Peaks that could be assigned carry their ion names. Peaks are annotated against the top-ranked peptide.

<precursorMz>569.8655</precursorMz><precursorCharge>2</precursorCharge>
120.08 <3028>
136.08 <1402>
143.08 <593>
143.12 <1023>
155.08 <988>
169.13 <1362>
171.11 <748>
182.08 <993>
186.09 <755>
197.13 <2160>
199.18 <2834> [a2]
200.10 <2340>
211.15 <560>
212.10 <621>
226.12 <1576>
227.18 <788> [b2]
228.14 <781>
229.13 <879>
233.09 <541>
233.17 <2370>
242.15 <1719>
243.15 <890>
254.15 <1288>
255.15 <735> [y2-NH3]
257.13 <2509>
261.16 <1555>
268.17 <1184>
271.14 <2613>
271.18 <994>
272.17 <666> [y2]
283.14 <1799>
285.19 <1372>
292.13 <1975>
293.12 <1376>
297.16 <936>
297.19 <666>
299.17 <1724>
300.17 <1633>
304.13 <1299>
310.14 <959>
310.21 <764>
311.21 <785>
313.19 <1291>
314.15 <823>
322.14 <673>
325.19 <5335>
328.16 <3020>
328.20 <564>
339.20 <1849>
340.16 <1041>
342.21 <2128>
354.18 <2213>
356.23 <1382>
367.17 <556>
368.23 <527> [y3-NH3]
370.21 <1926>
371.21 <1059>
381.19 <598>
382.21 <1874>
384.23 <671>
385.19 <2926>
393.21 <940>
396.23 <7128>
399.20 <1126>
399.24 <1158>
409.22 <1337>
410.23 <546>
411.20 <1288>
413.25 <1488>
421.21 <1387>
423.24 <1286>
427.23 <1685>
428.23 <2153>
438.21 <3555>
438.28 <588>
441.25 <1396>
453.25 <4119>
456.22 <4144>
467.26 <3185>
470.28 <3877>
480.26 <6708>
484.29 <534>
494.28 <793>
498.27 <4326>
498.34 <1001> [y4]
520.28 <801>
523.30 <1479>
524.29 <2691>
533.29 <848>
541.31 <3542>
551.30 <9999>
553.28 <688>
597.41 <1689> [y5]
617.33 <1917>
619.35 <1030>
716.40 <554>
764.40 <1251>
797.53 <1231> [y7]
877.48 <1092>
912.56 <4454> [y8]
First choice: LIDSLVLLPR
P(correct): 0.75
Also possible: none found
Observed mass: 1137.716 Da

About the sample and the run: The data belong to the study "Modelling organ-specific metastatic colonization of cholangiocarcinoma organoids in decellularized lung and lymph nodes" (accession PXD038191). The specimen is from Homo sapiens. Sample conditions: material: decellularized lung tissue. The peptides come from proteins digested with trypsin. MS instrument: Orbitrap Fusion Lumos | fragmentation: HCD.